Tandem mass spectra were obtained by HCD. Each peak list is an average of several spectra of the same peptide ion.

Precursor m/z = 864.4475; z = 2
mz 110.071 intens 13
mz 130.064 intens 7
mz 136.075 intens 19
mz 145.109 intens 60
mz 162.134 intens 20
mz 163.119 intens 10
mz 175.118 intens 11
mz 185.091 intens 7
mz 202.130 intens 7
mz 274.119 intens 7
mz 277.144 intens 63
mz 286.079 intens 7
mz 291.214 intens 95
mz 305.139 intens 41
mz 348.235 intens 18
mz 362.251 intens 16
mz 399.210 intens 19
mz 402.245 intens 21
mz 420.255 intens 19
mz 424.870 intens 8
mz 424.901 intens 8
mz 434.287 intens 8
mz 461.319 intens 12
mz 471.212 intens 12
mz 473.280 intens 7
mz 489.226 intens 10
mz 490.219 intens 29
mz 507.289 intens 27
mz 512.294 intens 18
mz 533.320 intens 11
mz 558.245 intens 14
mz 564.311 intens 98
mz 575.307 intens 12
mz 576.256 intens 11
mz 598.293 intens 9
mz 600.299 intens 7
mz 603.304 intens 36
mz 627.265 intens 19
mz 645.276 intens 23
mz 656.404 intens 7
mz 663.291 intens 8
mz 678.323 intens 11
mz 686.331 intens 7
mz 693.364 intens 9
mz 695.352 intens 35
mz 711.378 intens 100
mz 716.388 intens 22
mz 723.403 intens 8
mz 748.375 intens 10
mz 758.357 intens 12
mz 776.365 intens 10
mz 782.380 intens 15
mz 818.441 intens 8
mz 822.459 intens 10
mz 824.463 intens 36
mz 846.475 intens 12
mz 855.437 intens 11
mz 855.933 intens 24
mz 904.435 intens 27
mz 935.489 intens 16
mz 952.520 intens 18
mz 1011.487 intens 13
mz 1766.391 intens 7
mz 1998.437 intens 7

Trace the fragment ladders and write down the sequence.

Precursor: m/z 864.4475; charge: 2+; neutral mass: 1726.880 Da.

Series: y; read from: C-terminus; start: water plus a proton (19.018):
y1 291.214: +272.196 = K(+144.10)
y2 420.255: +129.041 = E
y3 507.289: +87.034 = S
y4 564.311: +57.022 = G
y5 711.378: +147.067 = F
y6 824.463: +113.085 = L/I
y7 952.520: +128.057 = Q
The gap from the last y ion to the whole peptide (MH+) is 775.37, which corresponds to an unread stretch

b series (read from the N-terminus; start 1.007, a proton):
b 305.139: +304.132 = maybe C + G, after taking off the terminal +144.10; order not shown
b 489.226: +184.087 = maybe P + S; order not shown
b 576.256: +87.030 = S
b 663.291: +87.035 = S
b 776.365: +113.074 = L/I
b 904.435: +128.070 = Q

These steps get as far as [304.132][184.087]SSLQLFGSEK[iTRAQ4plex], leaving the gaps open. Each L may be isoleucine.

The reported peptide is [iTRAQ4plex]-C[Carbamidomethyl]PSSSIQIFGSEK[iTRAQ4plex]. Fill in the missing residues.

[iTRAQ4plex]-C[Carbamidomethyl] weighs 304.133, for the gap of 304.132.
PS weighs 184.085, for the gap of 184.087.
Calculated mass 1726.880 Da; observed 1726.880 Da.

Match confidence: firm
Assigned peaks:
145.109	intact tag
185.091	internal PS
277.144	a1
291.214	y1
305.139	b1
402.245	y2-18
420.255	y2
471.212	b3-18
489.226	b3
507.289	y3
558.245	b4-18
564.311	y4
576.256	b4
600.299	internal PSSSIQ
645.276	b5-18
663.291	b5
693.364	y5-18
711.378	y5
748.375	a6
758.357	b6-18
776.365	b6
824.463	y6
855.437	parent-18(2+)
855.933	parent-17(2+)
904.435	b7
935.489	y7-17
952.520	y7